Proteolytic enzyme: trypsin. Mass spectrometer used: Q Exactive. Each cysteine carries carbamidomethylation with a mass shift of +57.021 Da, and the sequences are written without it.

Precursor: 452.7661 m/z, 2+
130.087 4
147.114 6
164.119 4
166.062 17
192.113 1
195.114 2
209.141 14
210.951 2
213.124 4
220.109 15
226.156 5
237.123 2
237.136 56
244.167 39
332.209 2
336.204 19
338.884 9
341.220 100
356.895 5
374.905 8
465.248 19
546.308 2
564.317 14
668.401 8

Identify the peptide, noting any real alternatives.
VHVIDPPK 99%

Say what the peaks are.
130.087  y_1-NH3
147.114  y_1
195.114  internal-PP
209.141  a_2
226.156  y_2-H2O
237.136  b_2
244.167  y_2
336.204  b_3
341.220  y_3
465.248  internal-HVID
546.308  b_5-H2O
564.317  b_5
668.401  y_6

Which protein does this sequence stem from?
Myosin-binding protein C, slow-type (Mybpc1, A0A571BEN1), residues 503 to 510.

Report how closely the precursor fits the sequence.
The calculated value is m/z 452.7662, and the resulting error is -0.2 ppm.

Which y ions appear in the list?
y1, y2, y3 and y6.